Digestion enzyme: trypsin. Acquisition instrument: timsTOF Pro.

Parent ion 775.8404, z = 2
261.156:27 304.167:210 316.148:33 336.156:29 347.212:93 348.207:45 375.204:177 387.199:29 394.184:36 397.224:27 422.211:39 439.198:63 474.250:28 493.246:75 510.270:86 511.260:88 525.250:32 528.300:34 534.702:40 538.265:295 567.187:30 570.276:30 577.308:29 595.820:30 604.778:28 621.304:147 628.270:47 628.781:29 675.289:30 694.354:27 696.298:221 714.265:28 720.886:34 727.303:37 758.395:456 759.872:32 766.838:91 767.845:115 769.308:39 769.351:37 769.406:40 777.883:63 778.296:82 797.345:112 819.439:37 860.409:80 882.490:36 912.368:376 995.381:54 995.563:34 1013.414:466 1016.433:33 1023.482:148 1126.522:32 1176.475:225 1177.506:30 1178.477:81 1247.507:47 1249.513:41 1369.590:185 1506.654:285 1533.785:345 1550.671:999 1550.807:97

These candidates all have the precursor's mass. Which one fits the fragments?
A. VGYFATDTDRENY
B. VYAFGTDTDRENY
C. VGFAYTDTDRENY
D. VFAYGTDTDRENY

Choose C, VGFAYTDTDRENY. The matched b and y ions number 7 for A, 7 for B, 11 for C and 7 for D.

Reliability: secure
Explained peaks:
parent 1550.671
y8 1013.414
y7 912.368
b5 538.265
y9 1176.475
y5 696.298
b3 304.167
b12 1369.590
b4 375.204
b6-H2O 621.304
y6 797.345
parent-H2O^2+ 766.838
a5 510.270
int(GFAY) 439.198
y10 1247.507
b10 1126.522
int(AYT) 336.156